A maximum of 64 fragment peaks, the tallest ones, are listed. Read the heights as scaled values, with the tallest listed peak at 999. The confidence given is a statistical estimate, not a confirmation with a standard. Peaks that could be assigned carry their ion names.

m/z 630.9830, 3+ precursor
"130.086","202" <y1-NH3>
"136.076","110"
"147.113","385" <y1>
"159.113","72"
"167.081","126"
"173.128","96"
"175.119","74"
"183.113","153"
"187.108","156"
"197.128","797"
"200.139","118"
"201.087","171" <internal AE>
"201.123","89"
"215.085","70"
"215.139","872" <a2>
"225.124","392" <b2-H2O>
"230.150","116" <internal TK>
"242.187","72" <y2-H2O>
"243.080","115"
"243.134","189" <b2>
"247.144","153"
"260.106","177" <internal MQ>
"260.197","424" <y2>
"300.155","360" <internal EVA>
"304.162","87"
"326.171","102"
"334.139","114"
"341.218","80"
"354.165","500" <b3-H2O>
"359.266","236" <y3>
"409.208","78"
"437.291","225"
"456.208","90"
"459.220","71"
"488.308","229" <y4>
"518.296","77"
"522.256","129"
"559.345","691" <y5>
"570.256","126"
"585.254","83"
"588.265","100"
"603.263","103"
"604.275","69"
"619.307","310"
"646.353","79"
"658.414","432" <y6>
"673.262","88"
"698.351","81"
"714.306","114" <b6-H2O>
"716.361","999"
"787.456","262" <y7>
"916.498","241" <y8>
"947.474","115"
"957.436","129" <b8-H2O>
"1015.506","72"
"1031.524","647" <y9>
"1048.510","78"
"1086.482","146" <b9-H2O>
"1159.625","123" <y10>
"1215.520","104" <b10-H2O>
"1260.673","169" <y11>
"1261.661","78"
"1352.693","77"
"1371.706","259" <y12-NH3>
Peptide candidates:
1. ELEMQTKDEEVAEVLK | 0.99
Monoisotopic mass: 1889.9292 Da
Bonds covered: 12 of 15
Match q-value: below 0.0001
Precursor neutral mass: 1889.927 Da
Residues the ladder does not order: E1-L2, E3-Q5

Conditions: The sample comes from Schistosoma mansoni. Conditions of this sample: material: esophageal fragment; time: adult, 45 days after mouse infection. Digestion of the proteins employed trypsin.